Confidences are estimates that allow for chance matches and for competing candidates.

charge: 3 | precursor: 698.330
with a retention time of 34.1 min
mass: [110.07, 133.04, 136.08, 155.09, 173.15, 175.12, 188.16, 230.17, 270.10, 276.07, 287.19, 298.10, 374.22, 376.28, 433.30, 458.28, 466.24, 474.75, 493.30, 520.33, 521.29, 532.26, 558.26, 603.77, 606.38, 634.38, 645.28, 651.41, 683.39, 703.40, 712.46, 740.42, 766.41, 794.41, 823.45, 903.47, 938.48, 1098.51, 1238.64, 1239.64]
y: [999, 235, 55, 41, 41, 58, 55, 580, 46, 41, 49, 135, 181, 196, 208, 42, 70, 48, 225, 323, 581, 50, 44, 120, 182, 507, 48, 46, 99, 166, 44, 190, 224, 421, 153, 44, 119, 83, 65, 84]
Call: [TMT6plex]-GSFIC[Carbamidomethyl]HC[Carbamidomethyl]DM[Oxidation]GYSGK[TMT6plex] - 99%
PTMs: a TMT 6/10/11-plex tag on the N-terminus, carbamidomethylation on C5, carbamidomethylation on C7, oxidation on M9 and a TMT 6/10/11-plex tag on K14
Molecular formula: C83[13C]8H139N21[15N]2O27S3
Calculated mass: 2091.9582 Da
Explained intensity: 87%
Species: Mus musculus
Residues whose order the peaks leave open: C7-D8
Peak labels:
110.07: H immonium
521.29: b3
230.17: whole tag
634.38: b4
794.41: b5
520.33: y3
133.04: C(cam) immonium
493.30: a3
766.41: a5
433.30: y2
376.28: y1
740.42: y5
606.38: a4
374.22: b2
823.45: y6-CH4SO
298.10: int C[Carbamidomethyl]H
603.77: b8^2+
938.48: y7-CH4SO
683.39: y4
1098.51: y8-CH4SO
466.24: b6^2+
136.08: Y immonium
287.19: b1
270.10: int C[Carbamidomethyl]H-CO
276.07: int C[Carbamidomethyl]D

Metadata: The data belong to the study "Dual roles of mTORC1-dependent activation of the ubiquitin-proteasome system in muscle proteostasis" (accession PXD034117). Sample from Mus musculus. Conditions of this sample: material: skeletal muscle. Protease: trypsin. MS instrument: Q Exactive HF.